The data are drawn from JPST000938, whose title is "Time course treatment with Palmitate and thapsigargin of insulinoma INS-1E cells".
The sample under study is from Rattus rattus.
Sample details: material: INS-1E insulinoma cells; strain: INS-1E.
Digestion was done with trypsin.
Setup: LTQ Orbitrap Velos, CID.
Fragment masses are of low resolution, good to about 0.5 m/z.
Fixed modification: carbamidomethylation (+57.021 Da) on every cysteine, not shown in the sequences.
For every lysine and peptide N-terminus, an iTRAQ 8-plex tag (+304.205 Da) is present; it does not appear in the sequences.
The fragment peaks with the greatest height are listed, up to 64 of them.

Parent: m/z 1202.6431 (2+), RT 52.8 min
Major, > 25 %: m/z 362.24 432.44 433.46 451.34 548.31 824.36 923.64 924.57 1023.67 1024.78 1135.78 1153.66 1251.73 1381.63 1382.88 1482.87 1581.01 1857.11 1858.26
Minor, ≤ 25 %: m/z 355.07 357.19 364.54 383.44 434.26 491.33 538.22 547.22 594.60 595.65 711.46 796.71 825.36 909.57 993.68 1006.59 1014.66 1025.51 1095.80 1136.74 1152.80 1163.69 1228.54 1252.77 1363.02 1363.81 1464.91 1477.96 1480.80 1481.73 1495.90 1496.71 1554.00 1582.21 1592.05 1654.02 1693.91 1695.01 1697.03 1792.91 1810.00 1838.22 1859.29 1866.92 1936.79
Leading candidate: GADYLVTEVENGGSLGSK - 99%
Formula: C90[13C]14H170N26[15N]2O36
Calculated monoisotopic mass: 2403.2743 Da
Precursor error: -1.1 ppm
Intensity explained: 69%
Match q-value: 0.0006
Residues whose order the peaks leave open: T7-E8, G12-S14
Annotation: b1 at 362.24, b2 at 433.46, b2 isotope at 434.26, y1 at 451.34, y2 at 538.22, b3 at 548.31, y3 at 595.65, b4 at 711.46, b5 at 824.36, b5 isotope at 825.36, y7 at 909.57, b6 at 923.64, b6 isotope at 924.57, b7-H2O or y8-NH3 at 1006.59, y8 at 1023.67, b8-H2O or y9-NH3 at 1135.78, y9 at 1152.80, b8 at 1153.66, y10 at 1251.73, b10 at 1381.63, y12-NH3 at 1464.91, b11-H2O at 1477.96, y12 at 1481.73, b11 at 1495.90, b11 isotope at 1496.71, y13 at 1581.01, y14 at 1693.91, y14 isotope at 1695.01, b14 at 1697.03, b15-NH3 at 1792.91, b15 at 1810.00, y15 at 1857.11, y15 isotope at 1858.26, b16 at 1866.92